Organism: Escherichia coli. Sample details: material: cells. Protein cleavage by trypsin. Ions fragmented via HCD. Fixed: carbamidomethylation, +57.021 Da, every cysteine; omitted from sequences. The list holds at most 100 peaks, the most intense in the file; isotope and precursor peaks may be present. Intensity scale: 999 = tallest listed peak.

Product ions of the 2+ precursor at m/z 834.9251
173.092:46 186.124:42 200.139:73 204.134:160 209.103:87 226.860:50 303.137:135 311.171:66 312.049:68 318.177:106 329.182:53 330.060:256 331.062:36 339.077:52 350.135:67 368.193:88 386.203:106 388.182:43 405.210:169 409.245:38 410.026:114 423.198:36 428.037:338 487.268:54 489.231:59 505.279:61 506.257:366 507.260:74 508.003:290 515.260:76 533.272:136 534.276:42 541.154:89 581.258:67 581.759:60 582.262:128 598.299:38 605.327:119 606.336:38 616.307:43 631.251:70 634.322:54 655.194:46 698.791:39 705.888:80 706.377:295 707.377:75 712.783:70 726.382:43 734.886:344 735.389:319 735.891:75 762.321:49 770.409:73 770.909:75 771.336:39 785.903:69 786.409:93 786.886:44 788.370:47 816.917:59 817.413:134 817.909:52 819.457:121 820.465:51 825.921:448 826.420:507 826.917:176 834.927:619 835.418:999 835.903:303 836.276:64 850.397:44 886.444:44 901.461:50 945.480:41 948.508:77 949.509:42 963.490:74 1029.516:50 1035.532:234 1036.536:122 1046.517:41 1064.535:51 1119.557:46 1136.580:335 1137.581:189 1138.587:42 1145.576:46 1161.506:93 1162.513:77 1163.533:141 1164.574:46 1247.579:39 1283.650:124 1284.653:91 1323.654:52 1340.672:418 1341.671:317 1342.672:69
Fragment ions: y2 at 204.134, y3 at 318.177, y4 at 405.210, y5 at 506.257, y6 at 605.327, y7 at 706.377, y8 at 819.457, y9 at 948.508, y10 at 1035.532, y11 at 1136.580, y12 at 1283.650, y13 at 1340.672, y14++ at 734.886, y15++ at 770.409, b3 at 329.182, b4 at 386.203, b5 at 533.272, b6 at 634.322, b8 at 850.397, b9 at 963.490, b10 at 1064.535, y2-H2O at 186.124, y4-NH3 at 388.182, y5-NH3 at 489.231, y11-NH3 at 1119.557, y13-NH3 at 1323.654, y14-NH3++ at 726.382, b3-H2O at 311.171, b4-H2O at 368.193, b5-H2O at 515.260, b6-H2O at 616.307, b9-H2O at 945.480, b10-H2O at 1046.517, b11-H2O at 1145.576, a2 at 173.092, a5 at 505.279, a10 at 1036.536, parent-H2O++ at 825.921, parent-NH3++ at 826.420, parent++ at 834.927, internal AK at 200.139, y5 isotope at 507.260, b5 isotope at 534.276, y6 isotope at 606.336, y7 isotope at 707.377, y14++ isotope at 735.389, y14++ 2nd isotope at 735.891, y15++ isotope at 770.909, y8 isotope at 820.465, parent-NH3++ isotope at 826.917, y9 isotope at 949.509, y11 isotope at 1137.581, y11 2nd isotope at 1138.587, y12 isotope at 1284.653, y13 isotope at 1341.671, y13 2nd isotope at 1342.672
Best match: EAKGFTSEITVTSNGK
Certainty: 99%
Runners-up: none in contention
Modified residues: none; Theoretical neutral mass: 1667.8366 Da; Intensity explained: 62%; Protein: Phosphocarrier protein HPr (ptsH, P0AA06); Taxon: Escherichia coli